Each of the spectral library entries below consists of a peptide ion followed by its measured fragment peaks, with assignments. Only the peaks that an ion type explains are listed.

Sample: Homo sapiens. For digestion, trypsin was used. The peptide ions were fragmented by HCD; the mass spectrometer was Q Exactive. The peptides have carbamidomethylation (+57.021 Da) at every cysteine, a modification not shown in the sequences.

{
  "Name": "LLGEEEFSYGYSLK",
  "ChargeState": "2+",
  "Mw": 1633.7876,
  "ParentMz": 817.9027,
  "ions": {"120.081": [29, "Imm-F"],"129.103": [29, "y1-H2O"],"130.087": [10, "y1-NH3"],"136.076": [53, "Imm-Y"],"143.118": [9, "internal-LG-CO"],"147.113": [19, "y1"],"159.077": [15, "internal-GE-CO"],"171.113": [10, "internal-LG"],"187.072": [27, "internal-GE"],"199.181": [100, "a2"],"201.123": [10, "internal-SL"],"223.108": [9, "internal-SY-CO"],"227.176": [38, "b2"],"241.082": [10, "internal-EE-H2O"],"251.104": [8, "internal-SY"],"259.092": [18, "internal-EE"],"260.197": [11, "y2"],"284.197": [16, "b3"],"300.155": [13, "internal-LGE"],"308.124": [14, "internal-SYG"],"316.115": [15, "internal-GEE"],"347.229": [29, "y3"],"510.293": [14, "y4"],"567.314": [38, "y5"],"730.376": [24, "y6"],"964.473": [26, "y8"],"1093.517": [16, "y9"],"1222.556": [11, "y10"]}
}
Probability: 99%